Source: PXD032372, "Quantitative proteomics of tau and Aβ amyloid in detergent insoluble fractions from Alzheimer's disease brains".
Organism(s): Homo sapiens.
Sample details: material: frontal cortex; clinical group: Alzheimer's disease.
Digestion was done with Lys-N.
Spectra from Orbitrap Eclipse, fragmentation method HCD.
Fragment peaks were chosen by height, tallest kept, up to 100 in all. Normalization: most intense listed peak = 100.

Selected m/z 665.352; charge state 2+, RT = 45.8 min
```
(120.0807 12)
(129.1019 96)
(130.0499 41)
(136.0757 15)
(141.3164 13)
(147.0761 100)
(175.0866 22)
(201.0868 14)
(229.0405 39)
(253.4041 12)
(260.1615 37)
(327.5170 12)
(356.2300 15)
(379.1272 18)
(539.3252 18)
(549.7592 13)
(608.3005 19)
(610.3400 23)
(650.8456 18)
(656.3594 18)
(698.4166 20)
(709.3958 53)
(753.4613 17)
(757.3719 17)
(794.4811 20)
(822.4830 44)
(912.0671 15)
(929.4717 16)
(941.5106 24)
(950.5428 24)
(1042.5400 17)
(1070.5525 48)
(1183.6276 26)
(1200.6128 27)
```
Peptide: KQVQTLQDELQ
Conf.: 99%
Mods: none
Calculated mass: 1328.6936 Da
Explained intensity: 36%
From protein: Microtubule-actin cross-linking factor 1, isoforms 1/2/3/4/5 (MACF1, Q9UPN3)
Residues: 3875-3885
Organism: Homo sapiens
Residues the ladder does not order: K1-V3, Q4-L6, Q7-D8
Labelled peaks: 147.0761 [y1], 260.1615 [y2], 356.2300 [b3], 698.4166 [b6], 941.5106 [b8], 1070.5525 [b9], 1183.6276 [b10], 130.0499 [y1-NH3], 656.3594 [prec-H2O++]